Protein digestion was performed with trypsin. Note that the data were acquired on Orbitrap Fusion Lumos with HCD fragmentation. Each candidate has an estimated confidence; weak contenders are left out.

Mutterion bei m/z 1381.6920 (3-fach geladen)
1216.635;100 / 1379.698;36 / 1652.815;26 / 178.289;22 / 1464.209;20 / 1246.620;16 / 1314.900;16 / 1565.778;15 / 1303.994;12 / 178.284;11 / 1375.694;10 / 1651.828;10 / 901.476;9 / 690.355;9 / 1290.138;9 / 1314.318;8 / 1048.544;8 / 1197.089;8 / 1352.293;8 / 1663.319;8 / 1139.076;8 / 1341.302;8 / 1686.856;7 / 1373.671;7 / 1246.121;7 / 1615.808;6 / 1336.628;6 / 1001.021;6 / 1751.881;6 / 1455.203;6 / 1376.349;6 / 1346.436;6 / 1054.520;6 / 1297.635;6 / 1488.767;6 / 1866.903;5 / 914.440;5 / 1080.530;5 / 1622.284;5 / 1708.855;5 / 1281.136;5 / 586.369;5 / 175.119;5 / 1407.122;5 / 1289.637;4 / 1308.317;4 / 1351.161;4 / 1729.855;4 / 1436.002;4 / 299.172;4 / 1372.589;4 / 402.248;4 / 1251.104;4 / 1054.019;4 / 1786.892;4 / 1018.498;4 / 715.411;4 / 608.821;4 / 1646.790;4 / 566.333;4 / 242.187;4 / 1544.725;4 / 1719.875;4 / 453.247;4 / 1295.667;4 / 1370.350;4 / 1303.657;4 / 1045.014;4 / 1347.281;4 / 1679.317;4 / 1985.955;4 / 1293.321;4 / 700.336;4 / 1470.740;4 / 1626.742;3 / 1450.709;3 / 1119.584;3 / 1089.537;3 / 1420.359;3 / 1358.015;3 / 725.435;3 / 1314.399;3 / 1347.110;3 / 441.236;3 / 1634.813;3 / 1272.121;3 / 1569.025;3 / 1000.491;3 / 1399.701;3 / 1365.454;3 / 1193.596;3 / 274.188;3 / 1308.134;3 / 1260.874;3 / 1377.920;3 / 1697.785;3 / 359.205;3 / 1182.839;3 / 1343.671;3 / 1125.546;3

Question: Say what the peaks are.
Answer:
- 175.119: y1
- 274.188: y2
- 402.248: y3
- 586.369: y5
- 715.411: y6
- 901.476: y8
- 1048.544: y9
- 1119.584: y10
- 1216.635: y11
- 608.821: y11(2+)
- 1379.698: y12
- 690.355: y12(2+)
- 1565.778: y13
- 1652.815: y14
- 1751.881: y15
- 1866.903: y16
- 1054.520: y19(2+)
- 1246.620: y23(2+)
- 1729.855: y32(2+)
- 914.440: b8
- 1488.767: b13
- 1651.828: b14
- 1708.855: b15
- 1018.498: b18(2+)
- 1054.019: b19(2+)
- 1089.537: b20(2+)
- 1139.076: b21(2+)
- 1246.121: b23(2+)
- 1289.637: b24(2+)
- 1464.209: b26(2+)
- 1634.813: b14-17
- 1045.014: b19-18(2+)
- 1080.530: b20-18(2+)
- 1373.671: b25-18(2+)
- 1455.203: b26-18(2+)
- 299.172: int(AQV)
- 1290.138: b24(2+) M+1

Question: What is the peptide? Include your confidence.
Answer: EWQQLTGAPLHNLYGPTEAAVDVSWYPAFGEELAQVR, 99%

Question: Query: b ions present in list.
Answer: b8, b13, b14, b15, b18, b19, b20, b21, b23, b24 and b26.

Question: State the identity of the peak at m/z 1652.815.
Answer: m/z 1652.815 is assigned as y14, that is, the last 14 residues (SWYPAFGEELAQVR), charge 1+.

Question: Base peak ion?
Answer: m/z 1216.635 is assigned as y11, that is, the last 11 residues (PAFGEELAQVR), charge 1+.

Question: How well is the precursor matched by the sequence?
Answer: The calculated m/z equals 1381.6797; accordingly, the error equals +8.9 ppm.